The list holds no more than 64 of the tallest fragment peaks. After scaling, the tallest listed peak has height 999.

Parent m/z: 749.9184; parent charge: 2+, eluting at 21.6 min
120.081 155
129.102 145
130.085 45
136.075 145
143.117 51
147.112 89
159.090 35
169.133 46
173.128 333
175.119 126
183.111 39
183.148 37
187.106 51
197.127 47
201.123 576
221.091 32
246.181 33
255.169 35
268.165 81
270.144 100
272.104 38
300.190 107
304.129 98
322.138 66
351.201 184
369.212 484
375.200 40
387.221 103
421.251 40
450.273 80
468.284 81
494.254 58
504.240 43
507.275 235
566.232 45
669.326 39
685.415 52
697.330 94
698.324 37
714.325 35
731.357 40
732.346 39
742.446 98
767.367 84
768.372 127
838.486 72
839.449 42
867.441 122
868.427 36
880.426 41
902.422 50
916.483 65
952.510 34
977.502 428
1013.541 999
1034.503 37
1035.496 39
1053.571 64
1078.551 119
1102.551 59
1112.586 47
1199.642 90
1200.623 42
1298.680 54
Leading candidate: TVVSVPC[+71.0371]GPSALAVK (high)
Modifications: propionamide on C7
Elemental formula: C66H115N17O20S
Precursor error: -0.2 ppm
Share of listed intensity explained: 54%
Bonds covered: 9 of 14
Precursor neutral mass: 1497.822 Da
Order not fixed by the main ion series: T1-V2, P9-A13
Fragment assignments: 129.102 is y1-H2O, 130.085 is y1-NH3, 147.112 is y1, 169.133 is internal VP-CO, 173.128 is a2, 183.111 is b2-H2O, 187.106 is internal VS, 197.127 is internal VP, 201.123 is b2, 246.181 is y2, 272.104 is internal PC[+71.0371], 300.190 is b3, 369.212 is b4-H2O, 387.221 is b4, 468.284 is b5-H2O, 507.275 is y10++, 685.415 is y7, 742.446 is y8, 916.483 is y9, 1013.541 is y10, 1199.642 is y12

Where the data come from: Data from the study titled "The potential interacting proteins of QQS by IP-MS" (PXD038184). The sample originates from Arabidopsis thaliana. Recorded for this sample: material: anthers; time: flower stage 12-15; extract: immunoprecipitate. Cleaved with trypsin. Instrument = LTQ; fragmentation = HCD.